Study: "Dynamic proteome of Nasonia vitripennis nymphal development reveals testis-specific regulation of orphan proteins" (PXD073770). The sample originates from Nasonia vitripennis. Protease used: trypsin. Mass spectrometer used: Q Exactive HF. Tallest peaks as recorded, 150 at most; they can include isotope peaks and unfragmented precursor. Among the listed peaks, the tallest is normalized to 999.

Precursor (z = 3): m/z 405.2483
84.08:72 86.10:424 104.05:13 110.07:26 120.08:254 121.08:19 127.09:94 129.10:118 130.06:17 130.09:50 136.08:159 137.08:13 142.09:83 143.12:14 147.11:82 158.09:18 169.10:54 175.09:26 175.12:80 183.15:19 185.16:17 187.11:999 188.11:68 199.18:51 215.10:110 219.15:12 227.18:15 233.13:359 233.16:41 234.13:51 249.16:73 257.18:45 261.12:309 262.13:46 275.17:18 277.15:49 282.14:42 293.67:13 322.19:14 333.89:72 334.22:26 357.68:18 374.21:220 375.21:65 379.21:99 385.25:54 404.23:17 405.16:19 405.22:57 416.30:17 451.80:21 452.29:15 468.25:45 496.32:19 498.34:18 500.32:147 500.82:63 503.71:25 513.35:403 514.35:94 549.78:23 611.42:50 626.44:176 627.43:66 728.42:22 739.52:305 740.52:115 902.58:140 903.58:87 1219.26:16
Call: DVPYLLPLRK
Chance of being right: 99%
PTMs: none
Formula: C58H96N14O14
Error: +0.0 ppm
Matched intensity: 79%
Cleavages seen: 7 of 9
Source protein: Tetratricopeptide repeat protein 27 (100122529, A0A7M7G7G3)
Protein positions: 90-99
Neutral mass: 1212.723 Da
Residues whose order the peaks leave open: D1-V2, L8-R9
Assignments: 187.11 [a2]; 86.10 [imm L/I]; 513.35 [y4]; 233.13 [internal-PY-CO]; 261.12 [internal-PY]; 739.52 [y6]; 374.21 [internal-PYL]; 626.44 [y5]; 136.08 [imm Y]; 500.32 [y8++]; 902.58 [y7]; 129.10 [y1-H2O]; 740.52 [y6 M+1]; 215.10 [b2]; 514.35 [y4 M+1]; 903.58 [y7 M+1]; 147.11 [y1]; 249.16 [internal-YL-CO]; 84.08 [imm K-NH3]; 333.89 [y8+++]; 188.11 [a2 M+1]; 627.43 [y5 M+1]; 375.21 [internal-PYL M+1]; 500.82 [y8++ M+1]; 199.18 [internal-LL-CO]; 234.13 [internal-PY-CO M+1]; 130.09 [y1-NH3]; 277.15 [internal-YL]; 262.13 [internal-PY M+1]; 257.18 [y4++]; 451.80 [y7++]; 496.32 [y4-NH3]; 416.30 [y3]; 452.29 [y7++ M+1]; 227.18 [internal-LL]; 137.08 [imm Y M+1]